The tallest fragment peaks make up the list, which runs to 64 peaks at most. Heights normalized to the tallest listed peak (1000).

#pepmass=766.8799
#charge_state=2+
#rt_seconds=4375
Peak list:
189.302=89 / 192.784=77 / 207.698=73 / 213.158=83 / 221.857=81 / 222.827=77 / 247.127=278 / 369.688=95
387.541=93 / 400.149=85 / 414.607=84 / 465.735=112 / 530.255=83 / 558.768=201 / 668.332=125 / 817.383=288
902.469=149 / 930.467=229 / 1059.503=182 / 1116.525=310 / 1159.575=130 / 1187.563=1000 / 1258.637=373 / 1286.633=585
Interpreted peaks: 247.127 is y2 +LD, 817.383 is b7, 930.467 is b8 +L, 465.735 is b8²⁺, 1059.503 is b9 +E, 530.255 is b9²⁺, 1116.525 is b10 +G, 558.768 is b10²⁺, 1187.563 is b11 +A, 1286.633 is b12 +V, 668.332 is b6-H2O, 902.469 is a8, 1159.575 is a11, 1258.637 is a12, 213.158 is internal-VL
Match: ERAEISMLEGAVLD, 90%
Modifications: none | Formula: C64H109N17O24S | Calculated mass: 1531.7552 Da | Explained intensity: 85% | Bond coverage: 6 of 13 | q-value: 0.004 | Species: Schistosoma japonicum | Measured neutral mass: 1531.745 Da | Peptide ends: one end was not made by the enzyme | Residues the ladder does not order: E1-M7, L13-D14

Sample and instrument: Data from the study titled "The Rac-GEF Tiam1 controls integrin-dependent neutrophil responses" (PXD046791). Species sampled: Mus musculus. The peptides come from proteins digested with trypsin. Fragmentation by HCD; spectra measured on Orbitrap Fusion Lumos.